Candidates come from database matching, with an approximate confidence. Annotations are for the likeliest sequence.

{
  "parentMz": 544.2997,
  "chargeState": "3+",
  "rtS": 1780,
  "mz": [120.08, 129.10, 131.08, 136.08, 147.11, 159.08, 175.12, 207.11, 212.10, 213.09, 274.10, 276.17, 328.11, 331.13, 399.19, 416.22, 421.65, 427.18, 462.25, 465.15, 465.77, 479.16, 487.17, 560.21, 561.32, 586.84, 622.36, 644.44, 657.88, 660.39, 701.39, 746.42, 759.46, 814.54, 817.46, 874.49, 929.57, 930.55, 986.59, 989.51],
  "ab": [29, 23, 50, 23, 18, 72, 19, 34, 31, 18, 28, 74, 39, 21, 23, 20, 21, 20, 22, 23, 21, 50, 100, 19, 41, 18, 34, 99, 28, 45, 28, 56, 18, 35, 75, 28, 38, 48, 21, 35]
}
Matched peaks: a2 131.08 | b2 159.08 | y1 175.12 | b3-H2O 212.10 | y2 276.17 | y9++ 465.77 | y11++ 586.84 | y12++ 622.36 | y13++ 657.88 | y14++ 701.39 | y7 746.42 | y8 817.46 | y9 930.55
Putative IDs: {"ASASAAEILAGAVKDTR": "99%"}
Error: +5.3 ppm | Intensity explained: 38% | Bond coverage: 10 of 16 | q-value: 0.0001 | Source protein: Carboxyl-terminal processing protease (SAMN02745219_00570, A0A1M6C2D3) | Observed mass: 1629.877 Da | Order not shown by the fragments: A1-S2, E7-I8, G11-D15

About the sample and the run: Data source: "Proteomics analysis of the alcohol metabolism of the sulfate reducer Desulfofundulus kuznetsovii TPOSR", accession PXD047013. Taxon: Desulfofundulus sp. TPOSR. Sample details: strain: TPOSR (DSM 110707); genome: GCF_011393055.1; material: cells; treatment: lactate (20 mM) as electron donor; time: mid-exponential phase. The sample was digested using trypsin. Run on Orbitrap Exploris 480, fragmented with HCD.